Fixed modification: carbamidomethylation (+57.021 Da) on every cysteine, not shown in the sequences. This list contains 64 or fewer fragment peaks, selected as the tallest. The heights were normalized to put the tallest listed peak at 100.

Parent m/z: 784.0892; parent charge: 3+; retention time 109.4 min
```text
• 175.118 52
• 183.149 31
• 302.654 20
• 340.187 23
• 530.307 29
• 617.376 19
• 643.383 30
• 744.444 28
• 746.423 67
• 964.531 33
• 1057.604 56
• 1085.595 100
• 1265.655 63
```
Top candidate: SRFIIEPLEPGFGYTIGNALR (prob. 0.90)
Modified residues: none
Molecular formula: C109H168N28O30
Calculated monoisotopic mass: 2349.2481 Da
Precursor mass error: -1.0 ppm
Cleavages seen: 8 of 20
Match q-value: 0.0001
Neutral mass: 2349.246 Da
Order not shown by the fragments: S1-I5, P7-E9, P10-F12, G13-Y14, G17-L20
Identified fragments:
b(9)	1085.595
b(6)	746.423
y(12)	1265.655
a(9)	1057.604
y(1)	175.118
y(9)	964.531
y(6)	643.383
y(5)	530.307
y(7)	744.444
IEP internal	340.187
b(5)	617.376

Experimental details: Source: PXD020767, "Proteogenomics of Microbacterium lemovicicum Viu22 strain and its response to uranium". Taxonomy: Microbacterium sp. LEw-1055. Recorded for this sample: strain: Viu22. Proteins were digested with trypsin. MS instrument: Q Exactive HF.